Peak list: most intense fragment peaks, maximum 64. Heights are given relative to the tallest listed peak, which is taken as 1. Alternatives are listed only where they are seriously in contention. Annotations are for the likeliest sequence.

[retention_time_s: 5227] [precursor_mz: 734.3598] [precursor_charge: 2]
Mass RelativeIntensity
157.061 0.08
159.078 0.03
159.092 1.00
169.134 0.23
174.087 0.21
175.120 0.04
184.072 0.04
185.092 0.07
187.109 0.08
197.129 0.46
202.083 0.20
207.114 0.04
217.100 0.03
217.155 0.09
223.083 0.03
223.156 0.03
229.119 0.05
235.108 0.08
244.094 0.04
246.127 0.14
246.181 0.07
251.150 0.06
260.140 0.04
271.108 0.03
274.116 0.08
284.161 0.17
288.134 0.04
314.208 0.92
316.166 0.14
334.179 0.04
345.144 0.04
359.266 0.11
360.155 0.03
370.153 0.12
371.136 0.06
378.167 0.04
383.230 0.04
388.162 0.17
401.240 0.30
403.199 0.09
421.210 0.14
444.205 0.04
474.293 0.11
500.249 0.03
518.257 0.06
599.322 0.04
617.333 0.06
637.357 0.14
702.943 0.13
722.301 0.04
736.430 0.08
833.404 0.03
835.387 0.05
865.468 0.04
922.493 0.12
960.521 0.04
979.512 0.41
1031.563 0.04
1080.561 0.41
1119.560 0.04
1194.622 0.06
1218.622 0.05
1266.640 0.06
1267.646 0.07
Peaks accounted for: 159.08 -> internal TG, 159.09 -> immonium W, 174.09 -> a_2, 184.07 -> b_2-18, 202.08 -> b_2, 229.12 -> internal EV, 244.09 -> internal GGE, 246.18 -> y_2, 260.14 -> internal WT-28, 288.13 -> internal WT, 345.14 -> internal TGGE, 359.27 -> y_3, 370.15 -> b_3-18, 371.14 -> b_3-17, 378.17 -> internal VYD, 388.16 -> b_3, 474.29 -> y_4, 637.36 -> y_5, 736.43 -> y_6, 865.47 -> y_7, 922.49 -> y_8, 979.51 -> y_9, 1080.56 -> y_10, 1266.64 -> y_11, 1267.65 -> y_11+i
Peptide call: NSWTGGEVYDLVK (firm, 99%)
Theoretical neutral mass: 1466.7042 Da
Explained intensity: 47%
Bonds covered: 10 of 12

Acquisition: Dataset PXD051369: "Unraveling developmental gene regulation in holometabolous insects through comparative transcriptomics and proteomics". Sample organism: Bombyx mori. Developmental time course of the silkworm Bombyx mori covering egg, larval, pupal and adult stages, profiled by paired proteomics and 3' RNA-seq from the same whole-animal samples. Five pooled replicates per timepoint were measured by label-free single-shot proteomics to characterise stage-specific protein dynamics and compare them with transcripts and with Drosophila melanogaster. Recorded for this sample: material: whole animal; time: pupa, day 3 post-pupation; stage: pupa. Proteolysis: trypsin. Instrument: Orbitrap Exploris 480, HCD.